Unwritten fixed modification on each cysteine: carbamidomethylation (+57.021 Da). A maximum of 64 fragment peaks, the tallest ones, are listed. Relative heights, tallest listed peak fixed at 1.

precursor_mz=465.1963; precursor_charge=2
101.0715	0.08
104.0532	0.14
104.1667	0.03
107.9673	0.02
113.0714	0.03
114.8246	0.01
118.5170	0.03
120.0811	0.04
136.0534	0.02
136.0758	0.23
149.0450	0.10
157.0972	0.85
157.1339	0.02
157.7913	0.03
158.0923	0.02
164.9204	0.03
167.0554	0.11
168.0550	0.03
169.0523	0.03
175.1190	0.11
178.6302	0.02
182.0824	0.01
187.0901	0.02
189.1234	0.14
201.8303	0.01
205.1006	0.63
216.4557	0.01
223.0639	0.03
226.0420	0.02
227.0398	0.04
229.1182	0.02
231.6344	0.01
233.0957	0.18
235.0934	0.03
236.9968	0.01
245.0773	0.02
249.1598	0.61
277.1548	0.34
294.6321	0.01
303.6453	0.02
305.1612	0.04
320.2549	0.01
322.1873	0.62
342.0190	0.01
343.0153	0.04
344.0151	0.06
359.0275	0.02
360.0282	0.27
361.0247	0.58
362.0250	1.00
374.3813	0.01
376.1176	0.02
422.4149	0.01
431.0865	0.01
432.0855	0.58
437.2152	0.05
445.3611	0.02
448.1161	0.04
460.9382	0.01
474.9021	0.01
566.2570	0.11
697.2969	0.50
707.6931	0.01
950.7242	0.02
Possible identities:
* TMMEDFR | 99%
Modifications: none; Precursor error: -0.2 ppm; Explained intensity: 30%; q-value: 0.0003; Protein match: Eukaryotic translation initiation factor 3 subunit B (Eif3b, Q8JZQ9); Measured neutral mass: 928.378 Da; Order taken from the database: T1-M2
Fragment matches:
immonium M 104.0532
immonium F 120.0811
y1-NH3 158.0923
y1 175.1190
a2 205.1006
b2 233.0957
y2-NH3 305.1612
y2 322.1873
int MED 376.1176
y3 437.2152
y4 566.2570
y5 697.2969

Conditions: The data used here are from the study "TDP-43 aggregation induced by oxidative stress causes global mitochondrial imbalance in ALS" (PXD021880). The sample comes from Mus musculus. Digestion protease: trypsin. Instrument for these spectra: Q Exactive HF. Note that fragments of known charge are reported as if singly charged.